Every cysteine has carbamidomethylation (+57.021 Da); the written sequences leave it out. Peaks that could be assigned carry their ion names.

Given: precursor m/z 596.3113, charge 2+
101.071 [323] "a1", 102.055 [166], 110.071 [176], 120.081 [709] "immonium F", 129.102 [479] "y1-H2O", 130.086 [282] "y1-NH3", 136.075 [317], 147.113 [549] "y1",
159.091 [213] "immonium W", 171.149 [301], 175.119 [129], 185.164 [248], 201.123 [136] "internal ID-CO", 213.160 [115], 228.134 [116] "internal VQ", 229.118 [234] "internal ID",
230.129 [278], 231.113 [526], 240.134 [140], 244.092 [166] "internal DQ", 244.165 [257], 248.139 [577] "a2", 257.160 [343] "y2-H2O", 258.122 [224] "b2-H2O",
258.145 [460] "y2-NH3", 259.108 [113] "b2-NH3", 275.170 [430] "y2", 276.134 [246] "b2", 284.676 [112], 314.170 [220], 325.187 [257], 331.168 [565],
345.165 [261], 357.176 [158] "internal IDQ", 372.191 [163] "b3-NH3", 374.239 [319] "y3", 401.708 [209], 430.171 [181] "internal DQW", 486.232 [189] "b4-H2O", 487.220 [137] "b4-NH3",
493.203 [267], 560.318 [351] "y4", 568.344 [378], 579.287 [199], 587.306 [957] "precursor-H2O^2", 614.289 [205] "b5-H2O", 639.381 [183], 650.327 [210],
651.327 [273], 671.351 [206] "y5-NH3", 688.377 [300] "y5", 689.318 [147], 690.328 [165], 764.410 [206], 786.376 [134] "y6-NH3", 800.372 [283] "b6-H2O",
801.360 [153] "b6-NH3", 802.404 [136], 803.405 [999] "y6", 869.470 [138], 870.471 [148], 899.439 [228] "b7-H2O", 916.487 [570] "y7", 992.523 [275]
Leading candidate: QFIDQWVQK
Confidence: 0.99
Monoisotopic mass: 1190.6084 Da; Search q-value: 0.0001; Order taken from the database: Q1-F2

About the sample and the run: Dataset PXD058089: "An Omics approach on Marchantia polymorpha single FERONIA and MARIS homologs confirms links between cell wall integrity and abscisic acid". The sample was sourced from Marchantia polymorpha. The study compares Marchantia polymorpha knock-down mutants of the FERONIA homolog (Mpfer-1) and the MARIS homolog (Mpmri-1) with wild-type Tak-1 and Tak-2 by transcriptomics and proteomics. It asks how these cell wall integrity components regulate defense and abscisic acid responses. Sample details: run type: fraction series; material: thallus with rhizoids; pooled conditions: Tak-1, Tak-2, Mpfer-1, Mpmri-1; extract: strong cation exchange fractionation; fraction: SCX fraction 7. Digest: trypsin. Mass spectrometer Q Exactive Plus, fragmentation HCD.